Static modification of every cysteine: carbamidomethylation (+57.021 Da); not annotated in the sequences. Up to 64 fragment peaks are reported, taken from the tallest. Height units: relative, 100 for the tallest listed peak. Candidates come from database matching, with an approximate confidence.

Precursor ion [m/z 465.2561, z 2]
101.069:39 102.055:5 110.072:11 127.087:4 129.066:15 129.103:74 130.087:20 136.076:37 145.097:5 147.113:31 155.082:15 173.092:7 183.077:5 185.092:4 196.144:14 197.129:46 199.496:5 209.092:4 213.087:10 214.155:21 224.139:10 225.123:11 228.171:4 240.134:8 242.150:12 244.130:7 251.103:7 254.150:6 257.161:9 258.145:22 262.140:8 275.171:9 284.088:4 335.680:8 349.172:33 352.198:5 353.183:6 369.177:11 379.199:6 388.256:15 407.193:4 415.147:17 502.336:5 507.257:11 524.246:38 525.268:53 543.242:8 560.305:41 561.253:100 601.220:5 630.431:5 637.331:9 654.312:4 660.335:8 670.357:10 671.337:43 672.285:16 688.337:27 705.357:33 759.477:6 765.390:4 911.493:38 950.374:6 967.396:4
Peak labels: 147.113 [y1], 275.171 [y2], 388.256 [y3], 560.305 [y5], 242.150 [b2], 129.103 [y1-18], 130.087 [y1-17], 257.161 [y2-18], 258.145 [y2-17], 670.357 [y6-18], 671.337 [y6-17], 335.680 [y6-18^2+], 224.139 [b2-18], 225.123 [b2-17], 352.198 [b3-18], 353.183 [b3-17], 524.246 [b5-18], 637.331 [b6-18], 765.390 [b7-18], 101.069 [a1], 214.155 [a2]
Possible sequences:
  QIQGDIQK (99%)
Modifications: none; Chemical formula: C39H68N12O14; Calculated monoisotopic mass: 928.4978 Da; Mass error: -0.2 ppm; Protein: Pyridoxal 5'-phosphate synthase subunit PdxS (pdxS, A0A0B7GZH6); Location: 160-167; Measured neutral mass: 928.498 Da; Residues whose order the peaks leave open: Q1-I2, G4-D5

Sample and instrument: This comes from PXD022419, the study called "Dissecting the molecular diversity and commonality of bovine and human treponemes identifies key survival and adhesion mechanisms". Experimental condition: organism: Treponema phagedenis; material: cell pellet. The proteins were cleaved with trypsin. The measurements were made on Q Exactive.